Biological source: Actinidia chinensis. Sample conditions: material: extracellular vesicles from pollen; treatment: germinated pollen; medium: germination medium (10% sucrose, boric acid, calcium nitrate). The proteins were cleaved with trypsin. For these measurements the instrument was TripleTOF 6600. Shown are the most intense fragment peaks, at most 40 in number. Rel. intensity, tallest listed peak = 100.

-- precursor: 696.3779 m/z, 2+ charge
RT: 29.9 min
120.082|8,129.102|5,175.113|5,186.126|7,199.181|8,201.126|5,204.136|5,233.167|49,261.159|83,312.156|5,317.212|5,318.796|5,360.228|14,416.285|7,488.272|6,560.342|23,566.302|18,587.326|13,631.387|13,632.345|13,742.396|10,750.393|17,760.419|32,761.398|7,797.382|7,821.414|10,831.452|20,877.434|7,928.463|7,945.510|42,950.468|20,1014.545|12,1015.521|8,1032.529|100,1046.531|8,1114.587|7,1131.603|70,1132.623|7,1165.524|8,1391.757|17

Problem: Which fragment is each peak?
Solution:
| m/z | ion |
|---|---|
| 204.136 | y2 +GK |
| 317.212 | y3 +I |
| 416.285 | y4 +V |
| 560.342 | y6 +GS |
| 631.387 | y7 +A |
| 760.419 | y8 +E |
| 831.452 | y9 +A |
| 945.510 | y10 +N |
| 1032.529 | y11 +S |
| 1131.603 | y12 +V |
| 566.302 | y12++ |
| 261.159 | b2 +FL |
| 360.228 | b3 +V |
| 632.345 | b6 +SNA |
| 761.398 | b7 +E |
| 129.102 | y1-H2O |
| 186.126 | y2-H2O |
| 742.396 | y8-H2O |
| 928.463 | y10-NH3 |
| 1015.521 | y11-NH3 |
| 1114.587 | y12-NH3 |
| 233.167 | a2 |
| 1391.757 | prec |
| 120.082 | immonium F |

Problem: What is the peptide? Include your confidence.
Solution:
  FLVSNAEAGSVIGK (confidence 99%)

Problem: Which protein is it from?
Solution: K Homology domain-containing protein (CEY00_Acc25393, A0A2R6PYQ8), residues 38 to 51 (shared; other genes: 1).

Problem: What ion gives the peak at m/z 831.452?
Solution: m/z 831.452: y9, the last 9 residues (AEAGSVIGK), charge 1+.